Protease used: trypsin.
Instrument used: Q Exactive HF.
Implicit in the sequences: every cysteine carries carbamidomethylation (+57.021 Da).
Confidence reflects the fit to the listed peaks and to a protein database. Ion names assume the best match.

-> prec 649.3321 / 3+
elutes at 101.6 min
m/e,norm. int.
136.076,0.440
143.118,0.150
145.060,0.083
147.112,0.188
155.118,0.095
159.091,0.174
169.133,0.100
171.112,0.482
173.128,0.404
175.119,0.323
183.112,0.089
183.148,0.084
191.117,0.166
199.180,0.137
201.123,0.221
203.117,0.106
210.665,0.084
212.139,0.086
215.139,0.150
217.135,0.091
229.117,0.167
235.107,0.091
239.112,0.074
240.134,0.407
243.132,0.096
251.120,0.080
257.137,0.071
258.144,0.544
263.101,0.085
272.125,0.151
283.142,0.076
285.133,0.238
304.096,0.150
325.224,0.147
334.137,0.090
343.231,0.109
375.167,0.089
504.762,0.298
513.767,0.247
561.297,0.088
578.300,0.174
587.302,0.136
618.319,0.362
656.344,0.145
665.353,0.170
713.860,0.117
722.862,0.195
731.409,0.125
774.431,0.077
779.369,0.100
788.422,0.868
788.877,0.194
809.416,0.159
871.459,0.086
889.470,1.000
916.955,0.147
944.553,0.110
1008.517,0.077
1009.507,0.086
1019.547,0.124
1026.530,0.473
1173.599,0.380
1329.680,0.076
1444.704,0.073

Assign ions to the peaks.
| m/z | ion |
|---|---|
| 175.119 | y1 +R |
| 561.297 | y5 |
| 618.319 | y6 +G |
| 731.409 | y7 +L |
| 788.422 | y8 +G |
| 889.470 | y9 +T |
| 1026.530 | y10 +H |
| 513.767 | y10++ |
| 1173.599 | y11 +F |
| 587.302 | y11++ |
| 1329.680 | y13 +GV |
| 665.353 | y13++ |
| 1444.704 | y14 +D |
| 722.862 | y14++ |
| 916.955 | y18++ |
| 171.112 | b2 +LG |
| 258.144 | b3 +S |
| 871.459 | y9-H2O |
| 1008.517 | y10-H2O |
| 1009.507 | y10-NH3 |
| 504.762 | y10-H2O++ |
| 578.300 | y11-H2O++ |
| 656.344 | y13-H2O++ |
| 713.860 | y14-H2O++ |
| 779.369 | y15-H2O++ |
| 240.134 | b3-H2O |
| 143.118 | a2 |
| 145.060 | int. GS |
| 173.128 | int. SL-CO |
| 183.112 | int. SL-H2O |
| 201.123 | int. SL |
| 239.112 | int. HT |
| 257.137 | int. FH-CO |
| 272.125 | int. DGV |
| 285.133 | int. FH |
| 304.096 | int. MDG |

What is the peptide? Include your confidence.
- LGSLMDGVFHTGLGSVAER 99%

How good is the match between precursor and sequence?
Since the calculated m/z is 649.3315, the error works out to +0.9 ppm.

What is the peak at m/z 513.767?
At m/z 513.767: y10++, corresponding to the last 10 residues (HTGLGSVAER), charge 2+.